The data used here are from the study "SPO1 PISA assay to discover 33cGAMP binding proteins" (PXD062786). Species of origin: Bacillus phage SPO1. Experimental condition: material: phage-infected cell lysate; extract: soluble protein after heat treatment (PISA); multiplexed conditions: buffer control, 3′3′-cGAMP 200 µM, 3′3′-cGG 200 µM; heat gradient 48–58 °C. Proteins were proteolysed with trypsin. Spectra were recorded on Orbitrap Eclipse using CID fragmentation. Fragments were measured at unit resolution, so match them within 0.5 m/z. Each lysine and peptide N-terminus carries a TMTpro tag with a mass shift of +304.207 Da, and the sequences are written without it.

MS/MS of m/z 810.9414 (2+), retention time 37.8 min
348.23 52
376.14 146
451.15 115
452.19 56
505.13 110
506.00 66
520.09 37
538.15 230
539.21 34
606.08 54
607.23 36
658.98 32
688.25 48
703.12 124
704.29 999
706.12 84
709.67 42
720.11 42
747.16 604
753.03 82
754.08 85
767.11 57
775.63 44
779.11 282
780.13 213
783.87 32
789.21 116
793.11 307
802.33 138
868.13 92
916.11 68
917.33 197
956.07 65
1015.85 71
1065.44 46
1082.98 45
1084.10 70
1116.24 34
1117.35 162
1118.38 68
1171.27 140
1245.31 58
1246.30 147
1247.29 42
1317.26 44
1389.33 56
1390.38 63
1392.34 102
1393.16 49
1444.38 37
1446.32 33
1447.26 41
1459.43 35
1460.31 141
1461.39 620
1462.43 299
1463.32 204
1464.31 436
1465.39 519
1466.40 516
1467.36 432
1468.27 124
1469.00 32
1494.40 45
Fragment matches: 451.15 y1+ +K, 538.15 y2+ +S, 753.03 y4+ +SQ, 1245.31 y8+, 376.14 b1+ +A, 505.13 b2+ +E, 606.08 b3+ +T, 868.13 b5+ +VM(diox), 520.09 y2-H2O+, 1065.44 b7-H2O+, 348.23 a1+, 539.21 y2+ 13C
Suggested sequence: AETVM(diox)SQSK (tentative)
Measured neutral mass: 1619.868 Da